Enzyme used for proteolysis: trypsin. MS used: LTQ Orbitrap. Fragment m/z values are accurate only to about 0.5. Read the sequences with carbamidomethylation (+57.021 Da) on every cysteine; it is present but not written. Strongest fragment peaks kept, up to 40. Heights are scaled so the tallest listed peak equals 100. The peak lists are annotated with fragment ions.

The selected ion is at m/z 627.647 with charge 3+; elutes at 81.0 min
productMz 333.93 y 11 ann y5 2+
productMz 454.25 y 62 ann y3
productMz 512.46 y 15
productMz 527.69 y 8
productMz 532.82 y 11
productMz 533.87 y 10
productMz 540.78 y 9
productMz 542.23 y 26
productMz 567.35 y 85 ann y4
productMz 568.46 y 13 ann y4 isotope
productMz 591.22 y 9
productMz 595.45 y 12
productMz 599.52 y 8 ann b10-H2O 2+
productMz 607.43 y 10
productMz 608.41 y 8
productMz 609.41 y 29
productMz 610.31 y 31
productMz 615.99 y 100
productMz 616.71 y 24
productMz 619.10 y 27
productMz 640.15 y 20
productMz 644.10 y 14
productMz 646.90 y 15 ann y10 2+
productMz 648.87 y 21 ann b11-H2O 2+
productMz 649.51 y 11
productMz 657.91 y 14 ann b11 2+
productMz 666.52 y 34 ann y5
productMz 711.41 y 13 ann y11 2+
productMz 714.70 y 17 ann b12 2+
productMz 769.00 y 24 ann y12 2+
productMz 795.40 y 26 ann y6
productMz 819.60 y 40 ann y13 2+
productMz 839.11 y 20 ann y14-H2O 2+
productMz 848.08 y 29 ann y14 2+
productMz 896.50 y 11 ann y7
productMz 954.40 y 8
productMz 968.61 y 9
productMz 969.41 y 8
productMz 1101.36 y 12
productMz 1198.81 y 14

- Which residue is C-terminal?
  Arginine, written R.

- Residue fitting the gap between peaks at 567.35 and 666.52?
  Between the peaks lies a gap of 99.17, matching valine (V), for which the residue mass is 99.07.

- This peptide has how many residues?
  It has 15 residues.

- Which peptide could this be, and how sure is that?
  WGTDEDK(+6)FTEVLCLR(+6)
Confidence: 0.99
Close rivals: none close